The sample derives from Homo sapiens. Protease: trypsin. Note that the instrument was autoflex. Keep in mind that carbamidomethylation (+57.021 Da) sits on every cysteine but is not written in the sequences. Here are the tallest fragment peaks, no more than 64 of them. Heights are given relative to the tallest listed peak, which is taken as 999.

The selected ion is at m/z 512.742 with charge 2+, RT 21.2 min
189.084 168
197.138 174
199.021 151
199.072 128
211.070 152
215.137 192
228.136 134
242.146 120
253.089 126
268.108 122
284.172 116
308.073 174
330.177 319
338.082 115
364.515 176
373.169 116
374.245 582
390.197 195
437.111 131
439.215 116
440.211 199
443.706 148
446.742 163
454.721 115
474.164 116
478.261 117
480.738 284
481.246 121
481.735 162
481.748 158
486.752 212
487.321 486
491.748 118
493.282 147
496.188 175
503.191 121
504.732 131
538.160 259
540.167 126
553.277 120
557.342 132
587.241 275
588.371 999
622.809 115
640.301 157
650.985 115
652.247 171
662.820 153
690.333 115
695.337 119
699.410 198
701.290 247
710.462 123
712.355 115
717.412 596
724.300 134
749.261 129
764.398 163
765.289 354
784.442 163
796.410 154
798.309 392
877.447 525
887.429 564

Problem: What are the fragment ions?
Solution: y3 374.245, y4 487.321, y5 588.371, y6 717.412, y7 877.447, b2 308.073, b3 437.111, b4 538.160, b6 765.289, y6-H2O 699.410, b4-CH4SO 474.164, b6-CH4SO 701.290

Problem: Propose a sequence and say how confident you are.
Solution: M(ox)CETLNLK (confident)

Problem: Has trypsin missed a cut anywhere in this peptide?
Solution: No, none.

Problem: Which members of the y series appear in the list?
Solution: y3, y4, y5, y6 and y7.

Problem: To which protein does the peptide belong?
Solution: Signal transducer and activator of transcription 6 (STAT6, P42226), residues 451 to 458.

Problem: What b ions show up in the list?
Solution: b2, b3, b4 and b6.